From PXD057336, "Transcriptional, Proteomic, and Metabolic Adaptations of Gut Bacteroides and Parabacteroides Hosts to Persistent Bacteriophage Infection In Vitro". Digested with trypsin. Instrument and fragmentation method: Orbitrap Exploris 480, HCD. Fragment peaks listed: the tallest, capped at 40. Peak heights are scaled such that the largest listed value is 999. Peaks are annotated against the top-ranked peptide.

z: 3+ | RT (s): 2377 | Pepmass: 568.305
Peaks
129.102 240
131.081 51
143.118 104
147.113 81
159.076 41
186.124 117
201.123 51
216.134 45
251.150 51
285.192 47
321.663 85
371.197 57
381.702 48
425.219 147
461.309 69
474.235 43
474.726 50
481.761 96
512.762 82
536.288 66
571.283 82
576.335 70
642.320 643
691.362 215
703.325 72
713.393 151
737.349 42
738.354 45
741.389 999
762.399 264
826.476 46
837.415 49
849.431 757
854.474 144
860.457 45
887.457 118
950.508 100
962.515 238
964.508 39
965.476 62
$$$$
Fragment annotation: 147.113 is y1, 461.309 is y4, 576.335 is y5, 691.362 is y6, 762.399 is y7, 381.702 is y7 2+, 849.431 is y8, 425.219 is y8 2+, 962.515 is y9, 481.761 is y9 2+, 571.283 is b5, 642.320 is b6, 321.663 is b6 2+, 741.389 is b7, 371.197 is b7 2+, 854.474 is b8, 129.102 is y1-H2O, 713.393 is a7, 826.476 is a8, 131.081 is internal-SA-CO, 159.076 is internal-SA, 201.123 is internal-IS, 216.134 is internal-SK
Best hit: VRGEEAVISADDSKVK - 99%
Modified residues: none | Molecular formula: C71H123N21O27 | Calculated monoisotopic mass: 1701.8897 Da | Matched intensity: 80% | Cleavages seen: 9 of 15 | Protein match: Acetate kinase (ackA, A0A4Q5H830) | Taxon: Bacteroides intestinalis | Precursor neutral mass: 1701.893 Da